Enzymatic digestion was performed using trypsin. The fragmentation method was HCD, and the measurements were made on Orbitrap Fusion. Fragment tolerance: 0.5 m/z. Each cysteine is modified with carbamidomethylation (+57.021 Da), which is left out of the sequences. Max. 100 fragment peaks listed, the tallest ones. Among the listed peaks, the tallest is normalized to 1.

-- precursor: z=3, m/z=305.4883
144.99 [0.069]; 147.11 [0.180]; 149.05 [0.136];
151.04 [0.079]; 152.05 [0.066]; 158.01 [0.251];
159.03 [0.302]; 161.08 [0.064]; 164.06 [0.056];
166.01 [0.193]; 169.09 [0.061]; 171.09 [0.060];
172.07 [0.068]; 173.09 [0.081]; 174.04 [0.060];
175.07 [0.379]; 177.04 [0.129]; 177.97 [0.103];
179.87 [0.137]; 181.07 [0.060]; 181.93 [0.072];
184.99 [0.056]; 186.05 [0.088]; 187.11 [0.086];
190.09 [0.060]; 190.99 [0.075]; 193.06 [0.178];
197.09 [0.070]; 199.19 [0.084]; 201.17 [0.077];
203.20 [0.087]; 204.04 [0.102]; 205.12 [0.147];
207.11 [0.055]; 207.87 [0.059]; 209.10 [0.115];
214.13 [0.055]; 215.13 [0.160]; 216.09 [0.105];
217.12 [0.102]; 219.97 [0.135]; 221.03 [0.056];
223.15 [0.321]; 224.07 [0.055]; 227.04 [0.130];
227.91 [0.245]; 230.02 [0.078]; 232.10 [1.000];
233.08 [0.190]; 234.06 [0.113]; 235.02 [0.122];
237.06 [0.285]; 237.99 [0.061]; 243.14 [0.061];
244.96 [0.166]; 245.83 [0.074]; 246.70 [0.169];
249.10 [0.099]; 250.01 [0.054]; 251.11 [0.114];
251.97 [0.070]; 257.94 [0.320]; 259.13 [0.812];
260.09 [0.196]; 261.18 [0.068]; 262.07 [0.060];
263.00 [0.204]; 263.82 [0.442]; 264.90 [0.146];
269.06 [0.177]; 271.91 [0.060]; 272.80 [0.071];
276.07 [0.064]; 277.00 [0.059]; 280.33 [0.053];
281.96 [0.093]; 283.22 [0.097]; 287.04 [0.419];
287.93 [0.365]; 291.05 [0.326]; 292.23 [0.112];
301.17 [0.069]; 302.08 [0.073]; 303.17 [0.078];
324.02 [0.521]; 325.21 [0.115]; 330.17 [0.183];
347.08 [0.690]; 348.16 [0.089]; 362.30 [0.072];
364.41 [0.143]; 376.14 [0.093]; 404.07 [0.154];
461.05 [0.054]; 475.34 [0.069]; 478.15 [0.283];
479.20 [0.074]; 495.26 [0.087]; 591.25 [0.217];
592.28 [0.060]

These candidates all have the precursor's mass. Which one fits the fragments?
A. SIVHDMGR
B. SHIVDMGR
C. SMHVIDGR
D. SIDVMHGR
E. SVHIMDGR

Choice E, SVHIMDGR. Compare the matched b and y ions: 6 for A, 5 for B, 6 for C, 5 for D and 9 for E.

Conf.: confident
What each peak is: y_1-NH3 158.01; a_2 159.03; b_2-H2O 169.09; y_1 175.07; y_2 232.10; b_3 324.02; y_3 347.08; y_4 478.15; y_4 iso1 479.20; y_5 591.25; y_5 iso1 592.28